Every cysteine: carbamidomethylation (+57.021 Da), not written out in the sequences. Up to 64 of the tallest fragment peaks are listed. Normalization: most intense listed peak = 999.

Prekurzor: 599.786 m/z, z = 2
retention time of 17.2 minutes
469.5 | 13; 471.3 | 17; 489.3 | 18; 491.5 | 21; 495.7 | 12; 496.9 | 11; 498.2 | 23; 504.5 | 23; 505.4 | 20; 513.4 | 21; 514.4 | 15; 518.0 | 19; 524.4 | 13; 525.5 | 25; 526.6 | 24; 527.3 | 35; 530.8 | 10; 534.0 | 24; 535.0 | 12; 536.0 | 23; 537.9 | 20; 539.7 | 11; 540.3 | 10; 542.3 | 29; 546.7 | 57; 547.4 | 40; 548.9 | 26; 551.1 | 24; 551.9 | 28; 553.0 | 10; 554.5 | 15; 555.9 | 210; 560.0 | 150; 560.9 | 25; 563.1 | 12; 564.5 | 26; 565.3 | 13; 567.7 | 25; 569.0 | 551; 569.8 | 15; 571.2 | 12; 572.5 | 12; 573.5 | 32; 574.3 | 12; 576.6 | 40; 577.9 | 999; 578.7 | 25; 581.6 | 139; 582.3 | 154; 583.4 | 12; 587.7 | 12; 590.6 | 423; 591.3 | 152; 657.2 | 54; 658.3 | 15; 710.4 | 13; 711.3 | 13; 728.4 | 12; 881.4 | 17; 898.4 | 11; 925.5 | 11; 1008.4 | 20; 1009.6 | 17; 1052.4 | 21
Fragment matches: none made
Putative peptide: unassigned

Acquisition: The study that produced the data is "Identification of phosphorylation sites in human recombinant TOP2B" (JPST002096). Organism(s): Homo sapiens. Experimental condition: strain: HEK293 (protein source); material: recombinant deubiquitinated TOP2B protein, gel band; method: nano C18 LC-MS/MS, LTQ-Orbitrap Velos Pro, CID top-10. Proteins were subjected to digestion with trypsin. Fragmentation used: CID. Fragment masses are of low resolution, good to about 0.5 m/z.